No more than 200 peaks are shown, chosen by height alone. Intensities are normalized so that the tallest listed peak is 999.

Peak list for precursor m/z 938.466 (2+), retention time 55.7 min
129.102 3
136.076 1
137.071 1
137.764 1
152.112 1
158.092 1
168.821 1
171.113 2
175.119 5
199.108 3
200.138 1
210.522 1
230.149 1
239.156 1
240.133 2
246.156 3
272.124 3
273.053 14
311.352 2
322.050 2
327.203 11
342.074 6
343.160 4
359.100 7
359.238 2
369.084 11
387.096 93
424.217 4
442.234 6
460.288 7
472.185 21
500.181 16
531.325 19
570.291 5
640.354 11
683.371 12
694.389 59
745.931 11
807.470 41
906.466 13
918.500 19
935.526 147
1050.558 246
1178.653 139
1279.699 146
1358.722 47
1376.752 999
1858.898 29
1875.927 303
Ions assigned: 175.119 y1 +R | 246.156 y2 +A | 359.238 y3 +I | 460.288 y4 +T | 531.325 y5 +A | 694.389 y6 +Y | 807.470 y7 +L | 935.526 y8 +Q | 1050.558 y9 +D | 1178.653 y10 +K | 1279.699 y11 +T | 640.354 y11++ | 1376.752 y12 +P | 273.053 b2 +C(pyrocam)E | 387.096 b3 +N | 500.181 b4 +L | 158.092 y1-NH3 | 918.500 y8-NH3 | 369.084 b3-H2O | 359.100 a3 | 472.185 a4 | 1875.927 precursor | 171.113 int PT-CO | 199.108 int PT | 230.149 int TK | 327.203 int PTK | 570.291 int PTKDQ | 683.371 int PTKDQL | 136.076 imm(Y)
Peptide: C(pyrocam)ENLPTKDQLYATIAR (75%)
Neutral mass: 1874.917 Da

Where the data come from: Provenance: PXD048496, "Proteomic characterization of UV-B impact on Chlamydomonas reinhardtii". Sample source (organism): Chlamydomonas reinhardtii. Recorded for this sample: material: cells, membrane-enriched pellet; treatment: UV-B; time: 16 h; medium: High Salt Medium. The protein sample was treated with trypsin for digestion. The peptides were measured on Q Exactive HF.